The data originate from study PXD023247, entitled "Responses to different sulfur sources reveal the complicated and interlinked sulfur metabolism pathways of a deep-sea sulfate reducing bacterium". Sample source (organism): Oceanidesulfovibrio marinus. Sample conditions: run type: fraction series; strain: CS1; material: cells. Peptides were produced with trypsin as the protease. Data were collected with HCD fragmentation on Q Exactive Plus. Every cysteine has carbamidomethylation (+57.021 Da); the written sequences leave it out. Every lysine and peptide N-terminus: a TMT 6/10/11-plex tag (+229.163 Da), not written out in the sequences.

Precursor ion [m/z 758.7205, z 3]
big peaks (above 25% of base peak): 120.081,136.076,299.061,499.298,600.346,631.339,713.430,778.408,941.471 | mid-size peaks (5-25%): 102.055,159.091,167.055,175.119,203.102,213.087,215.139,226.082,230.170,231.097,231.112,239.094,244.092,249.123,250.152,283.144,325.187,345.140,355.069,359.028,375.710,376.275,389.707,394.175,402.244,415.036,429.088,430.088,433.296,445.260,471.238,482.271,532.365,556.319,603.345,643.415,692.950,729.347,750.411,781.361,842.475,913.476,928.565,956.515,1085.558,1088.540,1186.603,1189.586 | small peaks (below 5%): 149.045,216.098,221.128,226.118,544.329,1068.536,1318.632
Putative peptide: TNWFYFTENELTPGAVR, 0.99
Chemical formula: C103[13C]4H153N24[15N]O30
Monoisotopic mass: 2273.1320 Da
Matched intensity: 79%
Precursor neutral mass: 2273.140 Da
Identified fragments: 102.055: immonium E, 120.081: immonium F, 136.076: immonium Y, 159.091: immonium W, 175.119: y1, 203.102: internal-TE-CO, 213.087: internal-TE-H2O, 215.139: internal-LT, 216.098: internal-EN-CO, 221.128: internal-FT-CO, 226.082: internal-EN-H2O, 226.118: internal-PGA, 230.170: intact tag, 231.097: internal-TE, 231.112: internal-FT-H2O, 244.092: internal-EN, 249.123: internal-FT, 250.152: y5^2+, 325.187: internal-PGAV, 345.140: internal-TEN, 402.244: y4, 445.260: b2, 482.271: y5-NH3, 499.298: y5, 600.346: y6, 603.345: a3, 631.339: b3, 713.430: y7, 750.411: a4, 778.408: b4, 842.475: y8, 913.476: a5, 941.471: b5, 956.515: y9, 1068.536: y10-NH3, 1085.558: y10, 1088.540: b6, 1186.603: y11, 1189.586: b7, 1318.632: b8